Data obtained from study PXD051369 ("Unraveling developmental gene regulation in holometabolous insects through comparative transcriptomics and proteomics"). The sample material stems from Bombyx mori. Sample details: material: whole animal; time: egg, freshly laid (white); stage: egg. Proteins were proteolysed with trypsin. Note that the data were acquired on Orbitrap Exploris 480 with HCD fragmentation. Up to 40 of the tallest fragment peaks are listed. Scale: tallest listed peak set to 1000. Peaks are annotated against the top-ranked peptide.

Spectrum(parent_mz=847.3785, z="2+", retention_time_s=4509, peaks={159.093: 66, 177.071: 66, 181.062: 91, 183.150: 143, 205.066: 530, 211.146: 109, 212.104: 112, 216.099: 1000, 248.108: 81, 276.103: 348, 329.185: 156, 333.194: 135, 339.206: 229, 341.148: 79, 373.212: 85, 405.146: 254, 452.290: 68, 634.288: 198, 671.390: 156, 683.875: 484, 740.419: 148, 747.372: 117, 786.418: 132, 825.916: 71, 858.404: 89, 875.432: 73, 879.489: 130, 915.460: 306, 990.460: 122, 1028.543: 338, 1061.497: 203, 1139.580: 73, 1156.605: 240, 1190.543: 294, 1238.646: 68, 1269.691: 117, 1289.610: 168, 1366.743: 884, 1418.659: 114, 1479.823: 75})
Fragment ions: imm. W at 159.093, a2 at 177.071, b2 at 205.066, b3-CH4SO at 212.104, a3 at 248.108, b3 at 276.103, y2 at 333.194, b4-CH4SO at 341.148, b4 at 405.146, y5 at 634.288, y6 at 747.372, y7-NH3 at 858.404, y7 at 875.432, y8 at 990.460, y9 at 1061.497, y10 at 1190.543, y11 at 1289.610, y12 at 1418.659
Leading candidate: M(ox)GAEVEADQLGDEWK - 99%
PTMs: oxidation on M1
Molecular formula: C71H108N18O28S
Calculated monoisotopic mass: 1692.7301 Da
Precursor mass error: +7.3 ppm
Cleavages seen: 10 of 14
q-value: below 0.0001
Source protein: 40S ribosomal protein S6 (RpS6, Q5UAN8)
Protein positions: 32-46
Protein's organism: Bombyx mori
Observed mass: 1692.742 Da
Looks chimeric with: SQLPLQIEDAARPEK/2 at m/z 847.96, with b2 at 216.099, b3 at 329.185, y3 at 373.212, y6 at 671.390, y7 at 786.418, y8 at 915.460, y9 at 1028.543, y10 at 1156.605, y11 at 1269.691, y12 at 1366.743, y13 at 1479.823